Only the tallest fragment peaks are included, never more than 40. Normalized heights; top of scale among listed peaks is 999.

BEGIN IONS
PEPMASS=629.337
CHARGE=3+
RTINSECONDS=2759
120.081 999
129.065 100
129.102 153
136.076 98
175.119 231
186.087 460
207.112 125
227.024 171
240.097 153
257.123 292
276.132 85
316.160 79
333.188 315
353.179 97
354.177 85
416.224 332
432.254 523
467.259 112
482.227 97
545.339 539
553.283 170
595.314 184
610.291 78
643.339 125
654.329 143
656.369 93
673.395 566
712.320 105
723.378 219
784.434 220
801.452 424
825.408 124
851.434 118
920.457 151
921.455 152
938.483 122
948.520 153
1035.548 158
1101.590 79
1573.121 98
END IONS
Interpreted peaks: 120.081: imm(F); 673.395: y6; 545.339: y5; 432.254: y4; 801.452: y7; 333.188: y3; 257.123: int(QQ); 175.119: y1; 784.434: y7-NH3; 723.378: b6; 595.314: b5; 1035.548: y9; 948.520: y8; 921.455: b8-H2O iso1; 920.457: b8-H2O; 851.434: b7; 467.259: b4; 656.369: y6-NH3; 354.177: int(PQQ); 276.132: int(FQ); 316.160: y3-NH3; 610.291: int(PQQQQ)
Call: LPQQQQQSFQQLVSAR
Probability correct: 99%
Calculated mass: 1884.9806 Da; Bonds covered: 11 of 15; Source protein: Prospero homeobox protein 1 (PROX1, Q92786); Observed mass: 1884.989 Da

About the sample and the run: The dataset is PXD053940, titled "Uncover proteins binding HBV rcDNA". The sample was sourced from Homo sapiens. Biotinylated HBV rcDNA on streptavidin magnetic beads incubated 5 min with HepG2-NTCP-K7 extract; washed, proteins eluted in 8 M urea, digested; LC-MS/MS on Orbitrap Exploris 480. Conditions of this sample: strain: HepG2-NTCP-K7; material: cell extract; time: 5 min; extract: streptavidin bead pull-down, urea elution. The digesting enzyme was trypsin. Instrument: Orbitrap Exploris 480; fragmentation: HCD.